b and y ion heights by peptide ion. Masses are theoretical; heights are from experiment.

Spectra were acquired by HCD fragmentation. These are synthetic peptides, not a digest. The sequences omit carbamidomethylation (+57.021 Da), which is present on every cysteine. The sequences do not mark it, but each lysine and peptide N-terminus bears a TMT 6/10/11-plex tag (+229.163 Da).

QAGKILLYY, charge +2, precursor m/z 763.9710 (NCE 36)
- (535.360 100.0%) "b_6^2"
- (591.902 65.0%) "b_7^2"
- (478.818 51.0%) "b_5^2"
- (422.276 22.0%) "b_4^2"
- (358.229 18.0%) "b_1"
- (673.434 18.0%) "b_8^2"
- (429.266 8.0%) "b_2"
- (345.145 5.0%) "y_2"
- (843.545 5.0%) "b_4"
- (1169.713 5.0%) "y_8"
- (1069.713 4.0%) "b_6"
- (486.287 3.0%) "b_3"
- (956.629 3.0%) "b_5"
- (1098.676 3.0%) "y_7"
- (1182.797 2.0%) "b_7"
- (182.081 1.0%) "y_1"
- (1041.655 1.0%) "y_6"

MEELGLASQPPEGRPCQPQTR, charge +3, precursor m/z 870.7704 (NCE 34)
- (1228.585 100.0%) "y_10"
- (550.275 84.0%) "y_9^2"
- (789.401 76.0%) "b_5"
- (886.420 69.0%) "y_7"
- (939.966 62.0%) "y_17^2"
- (711.849 59.0%) "y_12^2"
- (996.508 57.0%) "y_18^2"
- (619.296 54.0%) "b_3"
- (902.485 53.0%) "b_6"
- (1125.550 49.0%) "y_20^2"
- (175.119 43.0%) "y_1"
- (973.523 42.0%) "b_7"
- (1218.596 41.0%) "b_20^2"
- (490.253 36.0%) "b_2"
- (1188.613 36.0%) "b_9"
- (361.211 33.0%) "b_1"
- (732.380 31.0%) "b_4"
- (862.946 31.0%) "b_14^2"
- (501.278 27.0%) "y_4"
- (854.913 25.0%) "y_15^2"
- (1061.029 25.0%) "y_19^2"
- (1060.555 24.0%) "b_8"
- (819.394 23.0%) "y_14^2"
- (775.878 9.0%) "y_13^2"
- (1055.517 8.0%) "b_17^2"
- (911.455 7.0%) "y_16^2"

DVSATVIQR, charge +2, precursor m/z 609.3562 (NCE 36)
- (175.119 100.0%) "y_1"
- (345.197 80.0%) "b_1"
- (703.382 80.0%) "b_5"
- (802.451 66.0%) "b_6"
- (873.515 56.0%) "y_8"
- (774.447 38.0%) "y_7"
- (602.335 37.0%) "b_4"
- (416.262 28.0%) "y_3"
- (444.266 25.0%) "b_2"
- (915.535 24.0%) "b_7"
- (531.298 20.0%) "b_3"
- (303.178 14.0%) "y_2"
- (687.415 11.0%) "y_6"
- (1043.593 11.0%) "b_8"
- (616.378 8.0%) "y_5"
- (515.330 7.0%) "y_4"

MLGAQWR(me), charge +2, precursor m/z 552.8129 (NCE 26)
- (730.412 100.0%) "b_5"
- (189.135 75.0%) "y_1"
- (361.211 69.0%) "b_1"
- (744.415 62.0%) "y_6"
- (916.491 41.0%) "b_6"
- (631.331 36.0%) "y_5"
- (474.295 32.0%) "b_2"
- (602.353 28.0%) "b_4"
- (531.316 26.0%) "b_3"
- (503.272 12.0%) "y_3"
- (375.214 10.0%) "y_2"

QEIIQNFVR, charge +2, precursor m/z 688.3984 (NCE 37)
- (600.355 100.0%) "b_3"
- (175.119 84.0%) "y_1"
- (487.271 83.0%) "b_2"
- (713.440 71.0%) "b_4"
- (955.541 45.0%) "b_6"
- (358.229 42.0%) "b_1"
- (841.498 41.0%) "b_5"
- (1018.568 36.0%) "y_8"
- (889.525 34.0%) "y_7"
- (776.441 24.0%) "y_6"
- (663.357 16.0%) "y_5"
- (1102.609 15.0%) "b_7"
- (421.256 14.0%) "y_3"
- (535.299 11.0%) "y_4"
- (274.187 10.0%) "y_2"

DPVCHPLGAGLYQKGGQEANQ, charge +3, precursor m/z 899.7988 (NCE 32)
- (838.408 100.0%) "b_5"
- (419.708 85.2%) "b_5^2"
- (701.349 68.5%) "b_4"
- (617.316 57.4%) "b_10^2"
- (345.197 53.7%) "b_1"
- (524.776 44.4%) "b_7^2"
- (553.287 44.4%) "b_8^2"
- (588.805 42.6%) "b_9^2"
- (673.858 31.5%) "b_11^2"
- (930.494 25.9%) "y_16^2"
- (541.318 20.4%) "b_3"
- (468.234 18.5%) "b_6^2"
- (261.119 16.7%) "y_2"
- (755.390 16.7%) "b_12^2"
- (998.048 16.7%) "b_14^2"
- (147.076 14.8%) "y_1"
- (1060.558 14.8%) "y_8"
- (819.419 11.1%) "b_13^2"
- (1188.617 11.1%) "y_9"
- (1351.680 11.1%) "y_10"
- (1119.099 7.4%) "b_17^2"
- (1177.100 7.4%) "y_20^2"
- (1521.786 7.4%) "y_12"
- (1026.559 5.6%) "b_15^2"
- (1176.603 5.6%) "b_9"
- (1183.620 5.6%) "b_18^2"
- (1219.139 5.6%) "b_19^2"
- (332.156 3.7%) "y_3"
- (1649.844 3.7%) "y_14"

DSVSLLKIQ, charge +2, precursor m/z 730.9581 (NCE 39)
- (601.381 100.0%) "b_7^2"
- (618.330 45.5%) "b_4"
- (345.197 42.4%) "b_1"
- (844.498 36.4%) "b_6"
- (432.229 34.8%) "b_2"
- (657.924 28.8%) "b_8^2"
- (531.298 27.3%) "b_3"
- (617.418 25.8%) "y_3"
- (730.502 21.2%) "y_4"
- (930.619 15.1%) "y_6"
- (1116.719 9.1%) "y_8"
- (843.586 6.1%) "y_5"
- (1029.687 6.1%) "y_7"
- (147.076 4.5%) "y_1"
- (260.160 1.5%) "y_2"

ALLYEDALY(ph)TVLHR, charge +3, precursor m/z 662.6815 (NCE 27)
- (868.408 100.0%) "y_6"
- (491.250 81.0%) "y_7^2"
- (1005.545 77.0%) "b_7"
- (527.375 73.0%) "b_3"
- (690.439 71.0%) "b_4"
- (625.378 63.0%) "y_5"
- (934.508 62.0%) "b_6"
- (526.768 57.0%) "y_8^2"
- (312.178 51.0%) "y_2"
- (425.262 50.0%) "y_3"
- (175.119 41.0%) "y_1"
- (584.282 36.0%) "y_9^2"
- (981.492 35.0%) "y_7"
- (434.707 29.0%) "y_6^2"
- (524.330 26.0%) "y_4"
- (819.481 26.0%) "b_5"
- (648.803 13.0%) "y_10^2"
- (1118.630 13.0%) "b_8"
- (906.463 12.0%) "b_13^2"
- (1167.556 12.0%) "y_9"
- (414.291 11.0%) "b_2"
- (313.193 10.0%) "y_5^2"
- (1052.529 8.0%) "y_8"
- (730.334 5.0%) "y_11^2"
- (1296.598 4.0%) "y_10"

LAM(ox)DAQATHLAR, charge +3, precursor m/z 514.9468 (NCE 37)
- (676.354 100.0%) "b_4"
- (668.384 86.0%) "y_6"
- (597.347 70.0%) "y_5"
- (414.291 67.0%) "b_2"
- (496.299 56.0%) "y_4"
- (796.442 41.0%) "y_7"
- (359.240 40.0%) "y_3"
- (248.653 35.0%) "y_4^2"
- (747.391 32.0%) "b_5"
- (175.119 27.0%) "y_1"
- (246.156 21.0%) "y_2"
- (561.327 19.0%) "b_3"
- (299.177 17.0%) "y_5^2"
- (343.254 17.0%) "b_1"
- (334.696 11.0%) "y_6^2"
- (875.449 9.0%) "b_6"
- (434.243 6.0%) "y_8^2"
- (867.480 5.0%) "y_8"
- (982.506 4.0%) "y_9"
- (946.487 3.0%) "b_7"
- (1047.534 3.0%) "b_8"
- (398.725 2.0%) "y_7^2"
- (491.757 1.0%) "y_9^2"

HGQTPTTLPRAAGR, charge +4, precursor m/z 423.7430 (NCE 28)
- (520.304 100.0%) "y_10^2"
- (276.658 27.0%) "b_3^2"
- (347.205 22.0%) "y_10^3"
- (471.778 19.0%) "y_9^2"
- (424.251 17.0%) "b_2"
- (570.828 14.0%) "y_11^2"
- (421.254 10.0%) "y_8^2"
- (552.309 10.0%) "b_3"
- (327.182 9.0%) "b_4^2"
- (367.229 7.0%) "b_1"
- (184.118 4.0%) "b_1^2"
- (653.357 4.0%) "b_4"
- (212.629 2.0%) "b_2^2"
- (314.188 2.0%) "y_6^2"
- (370.730 2.0%) "y_7^2"
- (380.888 2.0%) "y_11^3"